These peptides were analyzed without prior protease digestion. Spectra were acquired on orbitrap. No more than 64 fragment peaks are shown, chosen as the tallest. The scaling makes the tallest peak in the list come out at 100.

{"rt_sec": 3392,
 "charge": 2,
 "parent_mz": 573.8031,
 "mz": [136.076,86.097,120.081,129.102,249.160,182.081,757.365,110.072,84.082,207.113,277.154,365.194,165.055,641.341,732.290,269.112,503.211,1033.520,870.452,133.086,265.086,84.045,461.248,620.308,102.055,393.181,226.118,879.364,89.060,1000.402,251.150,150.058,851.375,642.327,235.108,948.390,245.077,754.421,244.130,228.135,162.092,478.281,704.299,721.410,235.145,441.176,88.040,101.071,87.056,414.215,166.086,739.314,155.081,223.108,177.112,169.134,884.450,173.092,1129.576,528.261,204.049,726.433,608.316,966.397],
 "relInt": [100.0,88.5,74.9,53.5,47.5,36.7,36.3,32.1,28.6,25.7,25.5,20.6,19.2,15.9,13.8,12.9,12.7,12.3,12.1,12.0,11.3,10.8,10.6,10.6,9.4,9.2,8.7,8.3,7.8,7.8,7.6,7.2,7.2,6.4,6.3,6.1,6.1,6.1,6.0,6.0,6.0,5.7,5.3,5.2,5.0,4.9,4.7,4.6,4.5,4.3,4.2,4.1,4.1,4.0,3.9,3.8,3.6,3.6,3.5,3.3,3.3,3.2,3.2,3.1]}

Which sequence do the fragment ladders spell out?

Precursor: m/z 573.8031; charge: 2+; neutral mass: 1145.592 Da.

Reading the y ions from the C-terminus, with water plus a proton (19.018) as the start:
y1 150.058: +131.040 = M
y2 265.086: +115.028 = D
y3 393.181: +128.095 = K
y5 620.308: +227.127 = a gap that fits A + R, or L/I + N, or Q + V (order open)
y6 757.365: +137.057 = H
y7 870.452: +113.087 = L/I
y8 1033.520: +163.068 = Y
From the final y ion to the whole peptide (MH+): 113.08 = L/I

Take a proton (1.007) as the start and read the b series from the N-terminus:
b2 277.154: +276.147 = a gap that fits L/I + Y (order open)
b(n) 641.341: +364.187 = unidentified residues
b(n) 754.421: +113.080 = L/I
Delta mass, final b ion to full peptide (MH+ minus water): 374.17 = unidentified residues

b 641.341 plus y 620.308 differs from the neutral mass plus two protons by 114.04 = N

Sequence matched: IYIHNIKDM (theoretical mass 1145.590 Da). Telling L from I takes more than these masses.

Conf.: 99%
Assigned peaks:
* 84.082 = immonium K-NH3
* 86.097 = immonium L/I
* 87.056 = immonium N
* 88.040 = immonium D
* 110.072 = immonium H
* 136.076 = immonium Y
* 150.058 = y1
* 228.135 = internal-NI
* 244.130 = internal-KD
* 249.160 = a2
* 251.150 = internal-IH
* 265.086 = y2
* 277.154 = b2
* 365.194 = internal-IHN
* 393.181 = y3
* 414.215 = internal-YIH
* 478.281 = internal-IHNI
* 528.261 = internal-YIHN
* 620.308 = y5
* 641.341 = b5
* 726.433 = a6
* 754.421 = b6
* 757.365 = y6
* 870.452 = y7
* 1033.520 = y8